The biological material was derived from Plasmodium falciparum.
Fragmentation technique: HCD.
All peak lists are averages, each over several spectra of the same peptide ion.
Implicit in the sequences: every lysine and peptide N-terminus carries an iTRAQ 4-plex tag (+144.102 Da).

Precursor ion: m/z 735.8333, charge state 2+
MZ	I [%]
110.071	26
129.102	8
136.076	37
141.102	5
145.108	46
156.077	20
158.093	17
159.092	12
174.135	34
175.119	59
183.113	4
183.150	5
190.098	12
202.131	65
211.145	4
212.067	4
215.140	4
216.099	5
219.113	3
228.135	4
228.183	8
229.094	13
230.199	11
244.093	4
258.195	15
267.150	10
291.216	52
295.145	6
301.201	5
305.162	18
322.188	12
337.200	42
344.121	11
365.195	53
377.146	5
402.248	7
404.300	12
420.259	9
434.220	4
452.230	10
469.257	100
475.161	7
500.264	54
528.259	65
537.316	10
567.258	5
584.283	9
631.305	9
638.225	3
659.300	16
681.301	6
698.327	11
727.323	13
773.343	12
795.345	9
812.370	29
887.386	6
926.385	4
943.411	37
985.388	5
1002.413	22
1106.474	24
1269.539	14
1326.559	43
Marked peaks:
- 136.076: Y immonium
- 145.108: cleaved tag
- 158.093: y1-NH3
- 174.135: a1
- 175.119: y1
- 202.131: b1
- 229.094: internal NN
- 267.150: internal FF-CO
- 295.145: internal FF
- 305.162: y2-NH3
- 322.188: y2
- 337.200: a2
- 344.121: internal NND
- 365.195: b2
- 377.146: internal NDF
- 452.230: y3-NH3
- 469.257: y3
- 475.161: internal MNND
- 500.264: a3
- 528.259: b3
- 567.258: y4-NH3
- 584.283: y4
- 631.305: a4
- 659.300: b4
- 681.301: y5-NH3
- 698.327: y5
- 727.323: prec-NH3²⁺
- 773.343: b5
- 795.345: y6-NH3
- 812.370: y6
- 887.386: b6
- 926.385: y7-NH3
- 943.411: y7
- 985.388: b7-NH3
- 1002.413: b7
- 1106.474: y8
- 1269.539: y9
Proposed peptide: GYYMNNDFFR
Match probability: 99%
Modifications: only the fixed ones
Calculated monoisotopic mass: 1469.6520 Da
Explained intensity: 75%